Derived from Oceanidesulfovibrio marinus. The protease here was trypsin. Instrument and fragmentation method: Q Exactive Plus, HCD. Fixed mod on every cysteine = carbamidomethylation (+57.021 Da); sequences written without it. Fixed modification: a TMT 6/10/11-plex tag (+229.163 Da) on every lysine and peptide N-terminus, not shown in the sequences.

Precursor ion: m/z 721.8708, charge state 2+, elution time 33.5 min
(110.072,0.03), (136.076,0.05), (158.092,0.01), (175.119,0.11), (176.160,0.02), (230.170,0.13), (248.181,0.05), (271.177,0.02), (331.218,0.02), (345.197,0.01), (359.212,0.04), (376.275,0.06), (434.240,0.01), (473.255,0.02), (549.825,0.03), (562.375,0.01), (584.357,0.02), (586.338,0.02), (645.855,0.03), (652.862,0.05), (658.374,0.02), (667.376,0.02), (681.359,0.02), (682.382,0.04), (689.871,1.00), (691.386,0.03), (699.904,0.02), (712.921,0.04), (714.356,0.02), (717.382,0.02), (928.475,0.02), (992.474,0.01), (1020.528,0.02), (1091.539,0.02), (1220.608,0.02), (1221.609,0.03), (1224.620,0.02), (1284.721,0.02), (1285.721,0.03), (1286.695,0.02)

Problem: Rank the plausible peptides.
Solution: ENLMM[Oxidation]GAYLR - 90%; or ENLM[Oxidation]MGAYLR - 5%
Localization is not certain.

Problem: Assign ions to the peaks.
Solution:
- 689.871: parent-CH4SO++
- 230.170: intact tag
- 175.119: y1+
- 136.076: Y immonium
- 359.212: b1+
- 271.177: y2-NH3+
- 717.382: b4+
- 586.338: b3+
- 928.475: b7-CH4SO+
- 473.255: b2+
- 331.218: a1+
- 1020.528: y9-CH4SO+
- 1091.539: b8-CH4SO+
- 434.240: y3-NH3+
- 158.092: y1-NH3+
- 992.474: b7+

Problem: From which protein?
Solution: ABC transporter ATP-binding protein (DQK91_13005, A0A6P1ZEP0), residues 95 to 104.

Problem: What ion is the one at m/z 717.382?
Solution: The ion b4+ accounts for m/z 717.382: the first 4 residues (ENLM), charge 1+.